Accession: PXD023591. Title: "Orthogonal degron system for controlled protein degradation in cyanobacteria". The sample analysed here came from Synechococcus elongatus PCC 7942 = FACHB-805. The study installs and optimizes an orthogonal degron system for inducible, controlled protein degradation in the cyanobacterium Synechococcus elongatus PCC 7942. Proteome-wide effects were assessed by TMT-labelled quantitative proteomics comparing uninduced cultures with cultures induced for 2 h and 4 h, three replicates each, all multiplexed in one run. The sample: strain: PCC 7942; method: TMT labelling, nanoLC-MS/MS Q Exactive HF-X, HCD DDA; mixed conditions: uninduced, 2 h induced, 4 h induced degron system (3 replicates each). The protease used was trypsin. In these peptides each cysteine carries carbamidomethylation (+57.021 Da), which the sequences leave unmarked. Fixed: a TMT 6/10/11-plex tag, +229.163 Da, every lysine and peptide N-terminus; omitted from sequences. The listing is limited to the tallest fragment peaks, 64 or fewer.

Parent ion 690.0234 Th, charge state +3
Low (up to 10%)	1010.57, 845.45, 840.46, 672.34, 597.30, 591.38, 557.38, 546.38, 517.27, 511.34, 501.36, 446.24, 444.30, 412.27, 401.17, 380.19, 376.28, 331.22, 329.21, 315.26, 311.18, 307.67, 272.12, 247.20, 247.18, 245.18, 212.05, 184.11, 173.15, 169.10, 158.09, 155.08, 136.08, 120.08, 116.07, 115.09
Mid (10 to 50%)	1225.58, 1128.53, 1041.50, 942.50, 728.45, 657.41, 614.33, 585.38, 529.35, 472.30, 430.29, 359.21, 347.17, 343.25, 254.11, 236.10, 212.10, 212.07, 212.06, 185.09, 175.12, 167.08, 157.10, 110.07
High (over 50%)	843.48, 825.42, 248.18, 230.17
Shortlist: {"ISVQADPSSEPNPAVGDR": "99%"}
Modifications: only the fixed ones; Elemental formula: C84[13C]4H143N24[15N]O32; Calculated monoisotopic mass: 2067.0436 Da; Mass error: +2.3 ppm; Backbone bonds with an ion: 14 of 17; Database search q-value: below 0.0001; Protein's organism: Synechococcus elongatus; Neutral mass: 2067.048 Da; Stretches of unproven order: S9-E10, P11-N12, G16-D17
Peaks accounted for: 175.12 [y1 +R] | 347.17 [y3 +GD] | 446.24 [y4 +V] | 517.27 [y5 +A] | 614.33 [y6 +P] | 307.67 [y6(2+)] | 825.42 [y8 +PN] | 1041.50 [y10 +SE] | 1128.53 [y11 +S] | 1225.58 [y12 +P] | 343.25 [b1 +I] | 430.29 [b2 +S] | 529.35 [b3 +V] | 657.41 [b4 +Q] | 728.45 [b5 +A] | 843.48 [b6 +D] | 158.09 [y1-NH3] | 597.30 [y6-NH3] | 412.27 [b2-H2O] | 511.34 [b3-H2O] | 315.26 [a1] | 501.36 [a3] | 157.10 [internal-VG] | 167.08 [internal-PS-H2O] | 169.10 [internal-PA] | 184.11 [internal-PN-CO] | 185.09 [internal-PS] | 212.10 [internal-PN] | 254.11 [internal-PSS-H2O] | 272.12 [internal-PSS] | 380.19 [internal-PNPA] | 401.17 [internal-PSSE] | 230.17 [whole tag]